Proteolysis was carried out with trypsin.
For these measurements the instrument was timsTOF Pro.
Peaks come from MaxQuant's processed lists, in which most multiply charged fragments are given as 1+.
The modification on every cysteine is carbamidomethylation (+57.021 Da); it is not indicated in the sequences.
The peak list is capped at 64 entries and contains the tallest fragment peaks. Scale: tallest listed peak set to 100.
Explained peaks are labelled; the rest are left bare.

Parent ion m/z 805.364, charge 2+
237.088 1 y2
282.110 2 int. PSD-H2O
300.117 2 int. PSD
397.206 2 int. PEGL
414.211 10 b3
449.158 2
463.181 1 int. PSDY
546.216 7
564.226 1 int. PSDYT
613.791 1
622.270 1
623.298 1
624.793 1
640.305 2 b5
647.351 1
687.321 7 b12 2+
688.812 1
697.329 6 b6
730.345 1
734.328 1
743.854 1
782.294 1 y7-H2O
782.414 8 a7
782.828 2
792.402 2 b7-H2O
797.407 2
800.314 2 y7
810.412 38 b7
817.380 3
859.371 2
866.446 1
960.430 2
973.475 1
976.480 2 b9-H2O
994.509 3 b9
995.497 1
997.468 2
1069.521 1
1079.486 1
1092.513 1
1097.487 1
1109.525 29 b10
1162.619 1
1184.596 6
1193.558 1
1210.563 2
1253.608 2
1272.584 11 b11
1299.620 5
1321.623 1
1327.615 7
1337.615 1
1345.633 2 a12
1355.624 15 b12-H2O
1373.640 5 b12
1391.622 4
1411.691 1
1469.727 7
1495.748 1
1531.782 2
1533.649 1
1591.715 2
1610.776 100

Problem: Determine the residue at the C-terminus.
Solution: It is serine (S).

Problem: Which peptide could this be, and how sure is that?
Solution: YLHPEGLPSDYTMS (confidence 0.99)